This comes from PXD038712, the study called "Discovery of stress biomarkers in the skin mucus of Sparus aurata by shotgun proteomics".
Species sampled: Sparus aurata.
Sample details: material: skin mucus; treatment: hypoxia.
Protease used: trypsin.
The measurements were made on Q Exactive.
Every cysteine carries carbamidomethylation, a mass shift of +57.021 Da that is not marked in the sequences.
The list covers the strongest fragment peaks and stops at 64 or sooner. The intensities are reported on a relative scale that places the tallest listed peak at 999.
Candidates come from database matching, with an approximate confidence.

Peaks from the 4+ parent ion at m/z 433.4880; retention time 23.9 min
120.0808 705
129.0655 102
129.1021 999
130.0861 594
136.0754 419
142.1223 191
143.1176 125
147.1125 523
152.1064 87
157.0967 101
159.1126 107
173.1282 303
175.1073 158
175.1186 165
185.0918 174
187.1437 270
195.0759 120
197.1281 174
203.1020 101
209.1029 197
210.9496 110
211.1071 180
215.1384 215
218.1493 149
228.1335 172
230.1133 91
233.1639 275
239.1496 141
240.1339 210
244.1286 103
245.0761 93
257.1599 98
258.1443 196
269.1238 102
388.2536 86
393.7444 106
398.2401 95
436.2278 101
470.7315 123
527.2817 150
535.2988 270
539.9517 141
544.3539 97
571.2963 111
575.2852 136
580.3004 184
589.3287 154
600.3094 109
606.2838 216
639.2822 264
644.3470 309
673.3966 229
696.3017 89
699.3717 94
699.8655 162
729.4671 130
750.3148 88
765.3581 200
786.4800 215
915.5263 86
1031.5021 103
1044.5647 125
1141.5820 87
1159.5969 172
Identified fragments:
y1 +K 147.1125
y3 +LQ 388.2536
y4 +R 544.3539
y5 +E 673.3966
y6 +I 786.4800
y6++ 393.7444
y7 +E 915.5263
y8 +E 1044.5647
y9 +D 1159.5969
y9++ 580.3004
y10++ +K 644.3470
y13+++ +TTQ 539.9517
b2 +IT 215.1384
y1-H2O 129.1021
y1-NH3 130.0861
y2-H2O 257.1599
y2-NH3 258.1443
y9-H2O 1141.5820
y9-H2O++ 571.2963
y11-H2O++ 699.3717
y11-NH3++ 699.8655
b2-H2O 197.1281
a2 187.1437
Peptide: ITTQKDEEIERLQK
P(correct): 99%
Close rivals: none
Calculated mass: 1729.9210 Da; Cleavages seen: 11 of 13; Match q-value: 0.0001